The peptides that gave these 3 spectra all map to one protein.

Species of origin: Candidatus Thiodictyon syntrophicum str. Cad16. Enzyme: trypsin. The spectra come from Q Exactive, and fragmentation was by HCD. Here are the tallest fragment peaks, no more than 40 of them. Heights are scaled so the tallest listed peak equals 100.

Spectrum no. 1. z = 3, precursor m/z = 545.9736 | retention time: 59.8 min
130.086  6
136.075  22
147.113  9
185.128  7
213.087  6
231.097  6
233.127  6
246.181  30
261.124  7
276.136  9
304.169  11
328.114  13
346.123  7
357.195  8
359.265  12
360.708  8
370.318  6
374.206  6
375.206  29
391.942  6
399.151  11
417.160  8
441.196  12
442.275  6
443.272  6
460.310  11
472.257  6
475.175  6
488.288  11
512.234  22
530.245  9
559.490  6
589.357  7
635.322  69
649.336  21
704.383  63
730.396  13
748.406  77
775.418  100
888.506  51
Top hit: M[Oxidation]KVPYLLADETIVK - 0.99
Explained peaks:
130.086  6 (y1-NH3)
136.075  22 (Y immonium)
147.113  9 (y1)
185.128  7 (int(LA))
213.087  6 (int(ET-H2O))
231.097  6 (int(ET))
233.127  6 (int(PY-CO))
246.181  30 (y2)
261.124  7 (int(PY))
276.136  9 (b2)
304.169  11 (n/a)
328.114  13 (int(DET-H2O))
346.123  7 (int(DET))
357.195  8 (b3-H2O)
359.265  12 (y3)
360.708  8 (n/a)
370.318  6 (n/a)
374.206  6 (int(PYL))
375.206  29 (b3)
391.942  6 (n/a)
399.151  11 (n/a)
417.160  8 (int(ADET))
441.196  12 (n/a)
442.275  6 (n/a)
443.272  6 (n/a)
460.310  11 (y4)
472.257  6 (b4)
475.175  6 (n/a)
488.288  11 (int(KVPY))
512.234  22 (n/a)
530.245  9 (n/a)
559.490  6 (n/a)
589.357  7 (y5)
635.322  69 (b5)
649.336  21 (n/a)
704.383  63 (y6)
730.396  13 (b6-H2O)
748.406  77 (b6)
775.418  100 (y7)
888.506  51 (y8)

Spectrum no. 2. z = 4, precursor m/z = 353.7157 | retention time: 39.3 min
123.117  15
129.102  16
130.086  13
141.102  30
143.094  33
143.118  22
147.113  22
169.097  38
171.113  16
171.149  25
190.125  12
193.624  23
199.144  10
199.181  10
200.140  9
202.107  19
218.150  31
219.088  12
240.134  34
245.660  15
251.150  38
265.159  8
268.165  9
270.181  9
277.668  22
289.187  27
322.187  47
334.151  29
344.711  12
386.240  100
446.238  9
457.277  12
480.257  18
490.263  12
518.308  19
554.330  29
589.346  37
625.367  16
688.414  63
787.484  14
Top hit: LHAPVAVVAPAPAAK - 0.99
Explained peaks:
123.117  15 (n/a)
129.102  16 (y1-H2O)
130.086  13 (y1-NH3)
141.102  30 (int(AP-CO))
143.094  33 (n/a)
143.118  22 (int(VA-CO))
147.113  22 (y1)
169.097  38 (int(AP))
171.113  16 (int(VA))
171.149  25 (int(VV-CO))
190.125  12 (n/a)
193.624  23 (y4^2)
199.144  10 (int(VV))
199.181  10 (n/a)
200.140  9 (y2-H2O)
202.107  19 (n/a)
218.150  31 (y2)
219.088  12 (n/a)
240.134  34 (int(APA))
245.660  15 (n/a)
251.150  38 (b2)
265.159  8 (n/a)
268.165  9 (int(APV))
270.181  9 (int(VAV))
277.668  22 (y6^2)
289.187  27 (y3)
322.187  47 (b3)
334.151  29 (n/a)
344.711  12 (b7^2)
386.240  100 (y4)
446.238  9 (n/a)
457.277  12 (y5)
480.257  18 (n/a)
490.263  12 (n/a)
518.308  19 (b5)
554.330  29 (y6)
589.346  37 (b6)
625.367  16 (y7)
688.414  63 (b7)
787.484  14 (b8)

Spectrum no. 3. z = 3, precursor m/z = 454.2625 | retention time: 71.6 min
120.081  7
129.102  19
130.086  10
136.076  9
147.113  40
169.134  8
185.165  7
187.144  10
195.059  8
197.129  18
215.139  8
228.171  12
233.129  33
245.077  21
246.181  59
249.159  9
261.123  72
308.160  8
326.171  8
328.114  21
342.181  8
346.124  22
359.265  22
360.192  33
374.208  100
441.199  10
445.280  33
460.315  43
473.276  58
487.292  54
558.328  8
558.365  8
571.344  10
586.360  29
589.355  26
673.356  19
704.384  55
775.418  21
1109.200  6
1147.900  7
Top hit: VPYLLADETIVK - 0.99
Explained peaks:
120.081  7 (n/a)
129.102  19 (y1-H2O)
130.086  10 (y1-NH3)
136.076  9 (Y immonium)
147.113  40 (y1)
169.134  8 (a2)
185.165  7 (n/a)
187.144  10 (int(TI-CO))
195.059  8 (n/a)
197.129  18 (b2)
215.139  8 (int(TI))
228.171  12 (y2-H2O)
233.129  33 (int(PY-CO))
245.077  21 (int(DE))
246.181  59 (y2)
249.159  9 (n/a)
261.123  72 (int(PY))
308.160  8 (n/a)
326.171  8 (n/a)
328.114  21 (int(DET-H2O))
342.181  8 (b3-H2O)
346.124  22 (int(DET))
359.265  22 (y3)
360.192  33 (b3)
374.208  100 (int(PYL))
441.199  10 (n/a)
445.280  33 (a4)
460.315  43 (y4)
473.276  58 (b4)
487.292  54 (int(PYLL))
558.328  8 (int(PYLLA))
558.365  8 (a5)
571.344  10 (y5-H2O)
586.360  29 (b5)
589.355  26 (y5)
673.356  19 (int(PYLLAD))
704.384  55 (y6)
775.418  21 (y7)
1109.200  6 (n/a)
1147.900  7 (n/a)

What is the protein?
Light-harvesting protein (THSYN_30995, A0A2K8UII6).

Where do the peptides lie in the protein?
MKVPYLLADETIVK (1-14), VPYLLADETIVK (3-14), LHAPVAVVAPAPAAK (67-81).

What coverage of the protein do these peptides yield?
Of the 81 residues in the protein, the peptides cover 29, or 36%.